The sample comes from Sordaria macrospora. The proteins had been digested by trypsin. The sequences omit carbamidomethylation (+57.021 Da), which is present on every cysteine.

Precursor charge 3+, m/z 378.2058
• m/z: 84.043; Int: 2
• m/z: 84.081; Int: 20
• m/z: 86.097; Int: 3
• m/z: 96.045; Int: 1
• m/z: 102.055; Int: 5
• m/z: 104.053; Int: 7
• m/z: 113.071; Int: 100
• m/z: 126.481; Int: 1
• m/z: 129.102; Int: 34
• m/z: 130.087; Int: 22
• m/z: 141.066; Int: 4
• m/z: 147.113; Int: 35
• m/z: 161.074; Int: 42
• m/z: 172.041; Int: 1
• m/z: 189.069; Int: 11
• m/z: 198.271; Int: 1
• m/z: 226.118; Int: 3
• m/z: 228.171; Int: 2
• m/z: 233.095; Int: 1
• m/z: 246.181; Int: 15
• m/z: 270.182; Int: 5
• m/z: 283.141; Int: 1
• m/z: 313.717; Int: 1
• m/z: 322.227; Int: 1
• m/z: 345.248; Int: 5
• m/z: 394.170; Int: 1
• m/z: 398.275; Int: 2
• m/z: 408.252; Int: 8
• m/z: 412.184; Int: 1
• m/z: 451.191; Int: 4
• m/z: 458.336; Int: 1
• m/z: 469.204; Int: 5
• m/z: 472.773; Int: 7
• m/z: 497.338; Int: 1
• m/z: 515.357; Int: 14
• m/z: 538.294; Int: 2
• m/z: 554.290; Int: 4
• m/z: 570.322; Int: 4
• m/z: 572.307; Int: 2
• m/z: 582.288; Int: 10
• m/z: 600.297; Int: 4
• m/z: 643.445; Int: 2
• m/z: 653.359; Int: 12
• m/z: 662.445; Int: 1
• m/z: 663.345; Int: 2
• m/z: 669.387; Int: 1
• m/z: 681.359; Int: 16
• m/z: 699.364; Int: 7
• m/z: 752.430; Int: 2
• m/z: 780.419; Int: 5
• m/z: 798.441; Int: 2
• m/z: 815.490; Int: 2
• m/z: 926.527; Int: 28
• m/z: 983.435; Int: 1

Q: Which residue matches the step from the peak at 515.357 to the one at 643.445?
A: A difference of 128.088 is observed; it matches lysine (K), residue mass 128.095.

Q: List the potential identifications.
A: GMEGDKGLVVK
Certainty: almost certain, 99%

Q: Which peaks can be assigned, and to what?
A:
| m/z | ion |
|---|---|
| 84.04 | imm E-H2O |
| 84.08 | imm K-NH3 |
| 86.10 | imm L/I |
| 102.06 | imm E |
| 104.05 | imm M |
| 129.10 | y1-H2O |
| 130.09 | y1-NH3 |
| 147.11 | y1 |
| 161.07 | a2 |
| 189.07 | b2 |
| 228.17 | y2-H2O |
| 246.18 | y2 |
| 270.18 | internal-GLV |
| 313.72 | y6-NH3 2+ |
| 322.23 | y6 2+ |
| 345.25 | y3 |
| 398.28 | internal-KGLV |
| 408.25 | y8 2+ |
| 458.34 | y4 |
| 472.77 | y9 2+ |
| 515.36 | y5 |
| 538.29 | y10 2+ |
| 643.45 | y6 |
| 815.49 | y8 |
| 926.53 | y9-H2O |

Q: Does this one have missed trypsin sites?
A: The peptide has 1, after K6.

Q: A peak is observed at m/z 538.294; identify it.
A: m/z 538.294 is assigned as y10 2+, that is, the last 10 residues (MEGDKGLVVK), charge 2+.